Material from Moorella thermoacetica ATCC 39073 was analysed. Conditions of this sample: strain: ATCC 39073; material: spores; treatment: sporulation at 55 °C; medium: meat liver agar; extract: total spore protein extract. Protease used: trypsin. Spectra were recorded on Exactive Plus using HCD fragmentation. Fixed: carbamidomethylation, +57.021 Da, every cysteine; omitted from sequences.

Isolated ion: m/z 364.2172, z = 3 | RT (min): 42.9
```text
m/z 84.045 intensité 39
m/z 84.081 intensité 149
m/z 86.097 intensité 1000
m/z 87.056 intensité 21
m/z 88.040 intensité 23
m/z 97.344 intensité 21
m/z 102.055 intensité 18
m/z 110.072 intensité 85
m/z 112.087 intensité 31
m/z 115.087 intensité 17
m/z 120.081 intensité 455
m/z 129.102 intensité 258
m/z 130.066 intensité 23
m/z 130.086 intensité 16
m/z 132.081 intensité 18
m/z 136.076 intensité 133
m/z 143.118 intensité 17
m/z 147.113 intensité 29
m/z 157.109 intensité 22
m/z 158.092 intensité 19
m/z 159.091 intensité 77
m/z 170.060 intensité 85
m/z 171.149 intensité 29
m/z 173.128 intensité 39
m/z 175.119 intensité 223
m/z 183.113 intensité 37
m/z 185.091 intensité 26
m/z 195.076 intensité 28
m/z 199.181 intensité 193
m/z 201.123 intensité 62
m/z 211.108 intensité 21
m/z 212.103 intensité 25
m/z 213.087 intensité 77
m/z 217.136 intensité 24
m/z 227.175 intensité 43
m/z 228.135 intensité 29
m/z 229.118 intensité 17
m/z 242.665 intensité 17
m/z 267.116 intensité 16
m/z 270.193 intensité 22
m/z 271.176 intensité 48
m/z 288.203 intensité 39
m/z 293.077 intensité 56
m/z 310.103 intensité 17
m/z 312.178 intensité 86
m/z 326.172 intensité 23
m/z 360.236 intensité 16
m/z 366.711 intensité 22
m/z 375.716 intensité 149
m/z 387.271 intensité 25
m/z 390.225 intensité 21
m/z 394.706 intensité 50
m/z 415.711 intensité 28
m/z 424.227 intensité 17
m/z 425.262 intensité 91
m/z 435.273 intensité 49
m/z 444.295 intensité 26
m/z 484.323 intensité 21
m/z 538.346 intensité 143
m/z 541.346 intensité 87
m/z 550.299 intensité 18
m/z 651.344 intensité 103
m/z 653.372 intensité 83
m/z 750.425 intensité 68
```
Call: LLNPDILHR
Probability correct: 99%
Molecular formula: C49H83N15O13; Intensity explained: 54%; Bonds covered: 7 of 8; Observed mass: 1089.630 Da; Order not shown by the fragments: none
Peaks accounted for: 175.119 [y1]; 312.178 [y2]; 425.262 [y3]; 538.346 [y4]; 653.372 [y5]; 750.425 [y6]; 375.716 [y6++]; 227.175 [b2]; 157.109 [y1-H2O]; 158.092 [y1-NH3]; 366.711 [y6-H2O++]; 424.227 [y7-NH3++]; 199.181 [a2]; 185.091 [internal PD-CO]; 201.123 [internal DI-CO]; 212.103 [internal NP]; 213.087 [internal PD]; 228.135 [internal LN]; 229.118 [internal DI]; 326.172 [internal PDI]; 86.097 [immonium L/I]; 87.056 [immonium N]; 88.040 [immonium D]; 110.072 [immonium H]; 112.087 [immonium R-NH3]